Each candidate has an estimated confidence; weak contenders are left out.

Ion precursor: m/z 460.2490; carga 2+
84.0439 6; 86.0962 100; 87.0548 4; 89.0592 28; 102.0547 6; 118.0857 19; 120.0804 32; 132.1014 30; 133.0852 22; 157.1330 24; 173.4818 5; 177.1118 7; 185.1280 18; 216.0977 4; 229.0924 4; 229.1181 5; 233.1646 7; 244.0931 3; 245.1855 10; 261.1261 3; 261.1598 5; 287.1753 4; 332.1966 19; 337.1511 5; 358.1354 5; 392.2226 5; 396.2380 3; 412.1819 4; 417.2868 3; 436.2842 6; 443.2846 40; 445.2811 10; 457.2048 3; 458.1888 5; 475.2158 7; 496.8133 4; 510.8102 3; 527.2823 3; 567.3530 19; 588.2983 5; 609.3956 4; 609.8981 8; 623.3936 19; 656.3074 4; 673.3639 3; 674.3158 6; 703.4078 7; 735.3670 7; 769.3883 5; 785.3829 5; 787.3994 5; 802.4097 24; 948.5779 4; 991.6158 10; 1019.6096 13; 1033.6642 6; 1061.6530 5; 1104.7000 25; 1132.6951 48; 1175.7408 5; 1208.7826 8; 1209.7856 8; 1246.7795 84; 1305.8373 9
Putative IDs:
1. ALFLGGNEV (secure)
Calculated mass: 918.4811 Da; Intensity explained: 38%; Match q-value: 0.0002; Organism: Homo sapiens
Assigned peaks:
y1+: 118.0857
y5+: 475.2158
y6+: 588.2983
y7+: 735.3670
b2+: 185.1280
b3+: 332.1966
b4+: 445.2811
b7+: 673.3639
b8+: 802.4097
y2-H2O+: 229.1181
y5-H2O+: 457.2048
y5-NH3+: 458.1888
b8-NH3+: 785.3829
a2+: 157.1330
a4+: 417.2868
int(GGN): 229.0924
int(GGNE): 358.1354
imm. E-H2O: 84.0439
imm. L/I: 86.0962
imm. N: 87.0548
imm. E: 102.0547
imm. F: 120.0804

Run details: The material is from Homo sapiens. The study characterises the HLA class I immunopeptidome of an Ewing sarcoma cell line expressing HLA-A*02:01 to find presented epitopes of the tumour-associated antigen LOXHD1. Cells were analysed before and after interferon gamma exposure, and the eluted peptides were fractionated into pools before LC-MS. Experimental condition: run type: fraction series; strain: SK-N-MC expressing HLA-A*02:01; material: cells; health: Ewing sarcoma; treatment: untreated; extract: HLA class I peptides (bb7.2 immunoprecipitation); fraction: 4. Peptides analyzed as is, no protease digest. MS used: Orbitrap Fusion.